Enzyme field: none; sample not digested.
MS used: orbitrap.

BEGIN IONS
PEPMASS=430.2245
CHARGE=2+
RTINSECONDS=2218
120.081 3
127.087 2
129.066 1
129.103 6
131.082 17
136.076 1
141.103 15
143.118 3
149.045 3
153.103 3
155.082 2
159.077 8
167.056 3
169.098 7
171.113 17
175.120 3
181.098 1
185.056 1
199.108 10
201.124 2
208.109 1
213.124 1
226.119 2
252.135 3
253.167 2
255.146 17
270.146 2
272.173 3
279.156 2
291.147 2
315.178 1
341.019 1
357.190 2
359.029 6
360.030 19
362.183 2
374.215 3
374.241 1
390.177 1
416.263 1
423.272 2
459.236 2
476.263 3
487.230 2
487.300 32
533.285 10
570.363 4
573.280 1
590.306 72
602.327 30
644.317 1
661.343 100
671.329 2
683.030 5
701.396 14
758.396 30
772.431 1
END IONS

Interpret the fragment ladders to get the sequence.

The neutral mass calculated from the precursor m/z 430.2245 and charge 2+ is 858.434 Da.

y ladder from the C-terminus, baseline water + proton = 19.018:
y1 175.120: +156.102 = R
y2 272.173: +97.053 = P
y4 476.263: +204.090 = a gap (could be F + G, in either order)
y5 533.285: +57.022 = G
y6 590.306: +57.021 = G
y7 661.343: +71.037 = A
y8 758.396: +97.053 = P
The gap from the last y ion to the whole peptide (MH+) is 101.05, which corresponds to T

Here is the b series, read from the N-terminus and starting from a proton (1.007):
b2 199.108: +198.101 = a gap (could be P + T, in either order)
b3 270.146: +71.038 = A

These singly charged ions give only part of the sequence: TPAGG<204.090>PR.

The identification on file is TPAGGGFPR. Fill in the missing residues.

The gap of 204.090 is GF, calculated 204.090.
Its calculated mass is 858.435 Da, and the precursor gives 858.434.

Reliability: near certain, 99%
Ions assigned: imm. F at 120.081, internal-AG at 129.066, internal-PA-28 at 141.103, internal-PA at 169.098, a2 at 171.113, y1 at 175.120, b2-18 at 181.098, b2 at 199.108, internal-PAG at 226.119, b3-18 at 252.135, y2-17 at 255.146, b3 at 270.146, y2 at 272.173, y4-17 at 459.236, y4 at 476.263, internal-PAGGGF at 487.230, y5 at 533.285, y6-17 at 573.280, y6 at 590.306, y7-17 at 644.317, y7 at 661.343, y8 at 758.396